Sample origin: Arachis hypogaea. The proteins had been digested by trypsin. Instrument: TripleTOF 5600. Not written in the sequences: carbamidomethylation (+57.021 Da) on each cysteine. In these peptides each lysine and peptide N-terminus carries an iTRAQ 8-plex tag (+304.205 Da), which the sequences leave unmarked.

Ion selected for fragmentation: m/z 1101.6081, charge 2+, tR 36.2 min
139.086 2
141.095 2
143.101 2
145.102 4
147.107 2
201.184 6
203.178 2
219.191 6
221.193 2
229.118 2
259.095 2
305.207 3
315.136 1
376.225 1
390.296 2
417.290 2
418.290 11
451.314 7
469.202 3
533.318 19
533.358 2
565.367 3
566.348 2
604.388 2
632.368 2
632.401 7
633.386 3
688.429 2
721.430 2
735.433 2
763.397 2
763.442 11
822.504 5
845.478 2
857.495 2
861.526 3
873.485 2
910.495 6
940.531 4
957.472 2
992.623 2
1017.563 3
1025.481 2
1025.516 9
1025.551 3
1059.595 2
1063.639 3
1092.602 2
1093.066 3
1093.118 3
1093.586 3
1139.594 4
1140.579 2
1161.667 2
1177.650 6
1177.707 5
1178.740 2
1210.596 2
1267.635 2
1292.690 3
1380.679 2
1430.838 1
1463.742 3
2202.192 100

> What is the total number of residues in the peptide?
The peptide is 15 residues long.

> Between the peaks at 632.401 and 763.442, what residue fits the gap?
They sit 131.041 apart, and that matches methionine (M) (residue mass 131.040).

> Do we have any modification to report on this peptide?
Yes; deamidation on N6.

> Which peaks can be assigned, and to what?
a1+ 390.296
b1+ 418.290
y1+ 451.314
b2+ 533.318
y2+ 565.367
a3+ 604.388
b3+ 632.401
a4+ 735.433
b4+ 763.442
y5+ 822.504
b5+ 910.495
y7+ 992.623
b6+ 1025.516
y8+ 1063.639
parent-H2O++ 1092.602
y9+ 1177.707
b8+ 1210.596
b9+ 1267.635
y10+ 1292.690
b11-H2O+ 1463.742
parent+ 2202.192

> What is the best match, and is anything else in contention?
LDVMFN[+0.9840]NAGITGVNK
Match confidence: 95%
Alternatives: n/a